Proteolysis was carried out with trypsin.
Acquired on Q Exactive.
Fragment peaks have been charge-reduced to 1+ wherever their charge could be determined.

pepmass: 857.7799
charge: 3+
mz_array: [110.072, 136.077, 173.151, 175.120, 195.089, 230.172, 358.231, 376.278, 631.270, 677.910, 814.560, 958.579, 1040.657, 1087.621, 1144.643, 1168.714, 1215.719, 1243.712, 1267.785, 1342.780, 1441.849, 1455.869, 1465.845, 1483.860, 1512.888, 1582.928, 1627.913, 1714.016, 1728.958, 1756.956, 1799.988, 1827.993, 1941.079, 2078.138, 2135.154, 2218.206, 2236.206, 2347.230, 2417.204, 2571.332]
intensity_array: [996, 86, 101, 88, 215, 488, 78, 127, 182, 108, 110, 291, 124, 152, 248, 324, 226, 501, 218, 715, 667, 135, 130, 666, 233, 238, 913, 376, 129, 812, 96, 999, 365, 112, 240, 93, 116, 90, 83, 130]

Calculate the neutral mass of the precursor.
2570.318 Da. Working: subtract the proton mass 1.00728 from the m/z, then multiply by 3.

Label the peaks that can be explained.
[(1827.993, "b15"), (110.072, "Imm-H"), (1627.913, "b13"), (1756.956, "b14"), (1342.780, "b10"), (1441.849, "b11"), (1243.712, "b9"), (230.172, "tag ion"), (1941.079, "b16"), (958.579, "b6"), (1144.643, "b8"), (2135.154, "b18"), (1512.888, "b12"), (1215.719, "a9"), (195.089, "internal HG"), (631.270, "y6"), (1087.621, "b7"), (2571.332, "precursor"), (1728.958, "a14"), (2236.206, "b19"), (2078.138, "b17"), (1799.988, "a15"), (2218.206, "b19-H2O"), (2347.230, "b20-H2O"), (358.231, "b2")]

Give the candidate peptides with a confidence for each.
[TMT6plex]-GAAGK[TMT6plex]DEGVVVADEALHGTETS
Confidence in the match: near certain

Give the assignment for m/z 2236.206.
The peak at m/z 2236.206 comes from b19, that is, the first 19 residues (GAAGKDEGVVVADEALHGT), charge 1+.

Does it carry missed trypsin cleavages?
The count is 1, after K5.

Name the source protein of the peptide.
Catalase-peroxidase (katG, Q0K815), residues 199 to 220.

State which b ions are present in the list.
b2, b6, b7, b8, b9, b10, b11, b12, b13, b14, b15, b16, b17, b18 and b19.